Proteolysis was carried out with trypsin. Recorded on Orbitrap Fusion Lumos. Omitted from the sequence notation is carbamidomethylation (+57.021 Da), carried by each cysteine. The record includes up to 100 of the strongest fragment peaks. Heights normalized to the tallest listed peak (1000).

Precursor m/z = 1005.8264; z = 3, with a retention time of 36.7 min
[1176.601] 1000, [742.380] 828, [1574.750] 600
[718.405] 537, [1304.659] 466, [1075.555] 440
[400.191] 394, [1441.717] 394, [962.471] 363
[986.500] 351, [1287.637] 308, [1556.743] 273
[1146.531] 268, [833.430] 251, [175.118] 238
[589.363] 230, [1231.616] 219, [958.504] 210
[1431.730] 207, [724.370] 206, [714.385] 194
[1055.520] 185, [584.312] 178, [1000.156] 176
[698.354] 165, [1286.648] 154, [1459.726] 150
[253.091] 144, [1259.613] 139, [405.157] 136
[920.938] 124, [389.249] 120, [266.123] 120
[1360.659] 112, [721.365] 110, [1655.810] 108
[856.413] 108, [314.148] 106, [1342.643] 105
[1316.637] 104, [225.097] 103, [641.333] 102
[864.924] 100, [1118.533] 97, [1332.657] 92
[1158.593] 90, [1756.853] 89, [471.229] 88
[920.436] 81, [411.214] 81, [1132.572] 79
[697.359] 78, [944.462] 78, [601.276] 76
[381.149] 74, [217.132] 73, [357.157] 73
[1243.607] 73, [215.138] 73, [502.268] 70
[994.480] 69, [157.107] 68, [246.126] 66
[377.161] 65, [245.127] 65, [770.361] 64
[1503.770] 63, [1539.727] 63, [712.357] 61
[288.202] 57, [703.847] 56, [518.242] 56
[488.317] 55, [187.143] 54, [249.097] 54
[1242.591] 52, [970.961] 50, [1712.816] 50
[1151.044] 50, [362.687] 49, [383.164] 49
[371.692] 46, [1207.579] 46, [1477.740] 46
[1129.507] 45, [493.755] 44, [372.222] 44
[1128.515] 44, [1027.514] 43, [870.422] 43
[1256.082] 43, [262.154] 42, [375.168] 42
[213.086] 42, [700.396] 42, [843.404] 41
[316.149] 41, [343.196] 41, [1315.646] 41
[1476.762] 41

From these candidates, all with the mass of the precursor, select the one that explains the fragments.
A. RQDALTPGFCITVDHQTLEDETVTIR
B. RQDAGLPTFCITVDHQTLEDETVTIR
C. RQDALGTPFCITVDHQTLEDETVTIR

Answer: C
Ion types: b and y; matched: 30 for A, 30 for B and 33 for C.

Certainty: 99%
Peaks accounted for: 1176.601: y10; 742.380: b7; 1574.750: b14; 718.405: y6; 1304.659: y11; 1075.555: y9; 400.191: b3; 1441.717: y12; 962.471: y8; 986.500: b9; 1287.637: y11-NH3; 1556.743: y13; 1146.531: b10; 833.430: y7; 175.118: y1; 589.363: y5; 1231.616: a11; 958.504: a9; 1431.730: a13; 724.370: b7-H2O; 714.385: a7; 584.312: b5; 1000.156: parent-NH3³⁺; 1286.648: y11-H2O; 1459.726: b13; 253.091: internal-DH; 1259.613: b11; 405.157: internal-PFC; 920.938: b16²⁺ 13C; 389.249: y3; 266.123: internal-HQ; 1360.659: b12; 721.365: y12²⁺; 1655.810: y14; 856.413: b15²⁺; 1342.643: b12-H2O; 225.097: internal-DH-CO; 641.333: b6; 1118.533: a10; 1332.657: a12; 1158.593: y10-H2O; 1756.853: y15; 471.229: b4; 920.436: b16²⁺; 411.214: b8-H2O²⁺; 944.462: y8-H2O; 381.149: internal-DHQ; 217.132: internal-PF-CO; 357.157: internal-CIT-H2O; 215.138: internal-IT; 157.107: y1-H2O; 245.127: internal-PF; 770.361: y13-NH3²⁺; 1539.727: y13-NH3; 712.357: y12-H2O²⁺; 288.202: y2; 518.242: internal-PFCI; 488.317: y4; 187.143: internal-IT-CO; 1242.591: b11-NH3; 970.961: b17²⁺; 362.687: b7-H2O²⁺; 383.164: b3-NH3; 371.692: b7²⁺; 1207.579: y21-H2O²⁺; 1129.507: b10-NH3; 493.755: b9²⁺; 372.222: y3-NH3; 1128.515: b10-H2O; 1027.514: b18²⁺; 870.422: y15-NH3²⁺; 375.168: internal-CIT; 700.396: y6-H2O; 316.149: internal-TVD; 343.196: internal-QTL